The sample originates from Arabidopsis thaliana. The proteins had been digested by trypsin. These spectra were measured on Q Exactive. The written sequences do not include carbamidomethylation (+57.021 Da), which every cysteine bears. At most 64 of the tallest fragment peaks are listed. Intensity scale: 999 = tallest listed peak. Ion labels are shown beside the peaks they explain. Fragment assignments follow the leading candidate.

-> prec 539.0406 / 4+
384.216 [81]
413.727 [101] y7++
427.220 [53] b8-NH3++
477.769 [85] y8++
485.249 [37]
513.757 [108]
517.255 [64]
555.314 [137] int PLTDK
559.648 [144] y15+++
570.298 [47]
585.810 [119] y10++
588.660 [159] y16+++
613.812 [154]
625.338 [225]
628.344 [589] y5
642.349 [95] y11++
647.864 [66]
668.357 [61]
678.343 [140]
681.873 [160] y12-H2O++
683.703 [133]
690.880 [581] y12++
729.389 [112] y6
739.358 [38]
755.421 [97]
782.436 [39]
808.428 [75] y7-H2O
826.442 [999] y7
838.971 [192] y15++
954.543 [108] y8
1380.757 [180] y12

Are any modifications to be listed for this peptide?
No, none to report.

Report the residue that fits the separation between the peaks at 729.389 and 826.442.
The spacing of 97.053 matches proline (P), whose residue mass is 97.053.

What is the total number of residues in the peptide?
It has 19 residues.

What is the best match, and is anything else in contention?
1. NFQSPAKPLTDKPTPELNR, confident, 99%